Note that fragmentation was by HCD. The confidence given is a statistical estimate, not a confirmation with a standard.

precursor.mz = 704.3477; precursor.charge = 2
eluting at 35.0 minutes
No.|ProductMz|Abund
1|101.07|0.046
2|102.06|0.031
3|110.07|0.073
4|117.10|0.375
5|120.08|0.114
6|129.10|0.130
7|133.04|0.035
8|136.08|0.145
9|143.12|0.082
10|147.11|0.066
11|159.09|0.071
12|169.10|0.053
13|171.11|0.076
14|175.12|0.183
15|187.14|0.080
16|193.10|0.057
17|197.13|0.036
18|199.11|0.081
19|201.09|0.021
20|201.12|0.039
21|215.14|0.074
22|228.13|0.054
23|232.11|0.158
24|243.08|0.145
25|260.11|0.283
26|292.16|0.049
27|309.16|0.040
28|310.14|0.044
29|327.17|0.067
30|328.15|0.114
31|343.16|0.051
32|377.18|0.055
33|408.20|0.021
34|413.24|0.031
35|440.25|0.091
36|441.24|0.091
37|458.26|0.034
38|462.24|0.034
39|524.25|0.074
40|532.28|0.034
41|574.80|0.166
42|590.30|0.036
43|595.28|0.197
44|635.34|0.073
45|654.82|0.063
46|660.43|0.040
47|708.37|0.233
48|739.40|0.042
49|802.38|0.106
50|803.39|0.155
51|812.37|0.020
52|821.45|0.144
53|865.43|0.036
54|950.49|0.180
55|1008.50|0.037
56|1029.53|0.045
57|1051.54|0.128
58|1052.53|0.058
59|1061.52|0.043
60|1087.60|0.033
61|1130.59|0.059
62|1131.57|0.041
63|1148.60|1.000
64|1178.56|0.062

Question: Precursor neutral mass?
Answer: M = (m/z − 1.00728) × 2 = 1406.681 Da.

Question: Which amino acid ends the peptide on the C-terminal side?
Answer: Arginine [R].

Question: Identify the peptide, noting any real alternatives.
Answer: VC[Carbamidomethyl]PTEIIAFSN[Deamidated]R (0.99)

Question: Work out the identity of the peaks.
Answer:
mz,ion
175.12,y1
377.18,y3
524.25,y4
595.28,y5
708.37,y6
821.45,y7
950.49,y8
1051.54,y9
1148.60,y10
574.80,y10²⁺
654.82,y11²⁺
260.11,b2
1130.59,y10-H2O
1131.57,y10-NH3
232.11,a2
171.11,internal PT-CO
199.11,internal PT
310.14,internal PTE-H2O
328.15,internal PTE
441.24,internal PTEI
102.06,immonium E
120.08,immonium F
133.04,immonium C(cam)